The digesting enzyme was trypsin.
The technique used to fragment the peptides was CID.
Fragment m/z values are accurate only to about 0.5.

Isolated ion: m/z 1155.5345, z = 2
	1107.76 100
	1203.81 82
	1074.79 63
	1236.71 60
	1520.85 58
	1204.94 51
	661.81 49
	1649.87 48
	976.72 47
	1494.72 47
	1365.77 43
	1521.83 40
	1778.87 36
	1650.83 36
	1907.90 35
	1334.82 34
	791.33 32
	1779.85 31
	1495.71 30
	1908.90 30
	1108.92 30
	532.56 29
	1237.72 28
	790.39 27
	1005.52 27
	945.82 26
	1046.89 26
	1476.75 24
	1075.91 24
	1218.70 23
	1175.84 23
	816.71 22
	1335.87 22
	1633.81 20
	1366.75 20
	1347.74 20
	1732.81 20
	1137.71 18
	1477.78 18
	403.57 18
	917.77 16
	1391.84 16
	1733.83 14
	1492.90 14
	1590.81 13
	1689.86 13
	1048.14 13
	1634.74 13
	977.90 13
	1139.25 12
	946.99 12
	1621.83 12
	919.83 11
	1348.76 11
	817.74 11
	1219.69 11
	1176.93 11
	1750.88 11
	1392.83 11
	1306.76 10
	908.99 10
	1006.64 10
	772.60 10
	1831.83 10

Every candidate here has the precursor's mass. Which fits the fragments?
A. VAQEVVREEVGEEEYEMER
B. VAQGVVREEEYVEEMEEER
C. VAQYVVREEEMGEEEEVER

C = VAQYVVREEEMGEEEEVER. b and y ions that find a matching peak: 2 for A, 2 for B and 21 for C.

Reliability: near certain, 99%
Explained peaks: 403.57 is y(3); 532.56 is y(4); 772.60 is y(6)-18; 790.39 is y(6); 816.71 is b(7); 817.74 is b(7) isotope; 917.77 is a(8); 919.83 is y(7); 945.82 is b(8); 946.99 is b(8) isotope; 976.72 is y(8); 977.90 is y(8) isotope; 1074.79 is b(9); 1075.91 is b(9) isotope; 1107.76 is y(9); 1108.92 is y(9) isotope; 1203.81 is b(10); 1204.94 is b(10) isotope; 1218.70 is y(10)-18; 1219.69 is y(10)-18 isotope; 1236.71 is y(10); 1237.72 is y(10) isotope; 1334.82 is b(11); 1335.87 is b(11) isotope; 1347.74 is y(11)-18; 1348.76 is y(11)-18 isotope; 1365.77 is y(11); 1366.75 is y(11) isotope; 1391.84 is b(12); 1392.83 is b(12) isotope; 1476.75 is y(12)-18; 1477.78 is y(12)-18 isotope; 1492.90 is a(13); 1494.72 is y(12); 1495.71 is y(12) isotope; 1520.85 is b(13); 1521.83 is b(13) isotope; 1633.81 is y(13)-17; 1634.74 is y(13)-17 isotope; 1649.87 is b(14); 1650.83 is y(13); 1778.87 is b(15); 1779.85 is b(15) isotope; 1907.90 is b(16); 1908.90 is b(16) isotope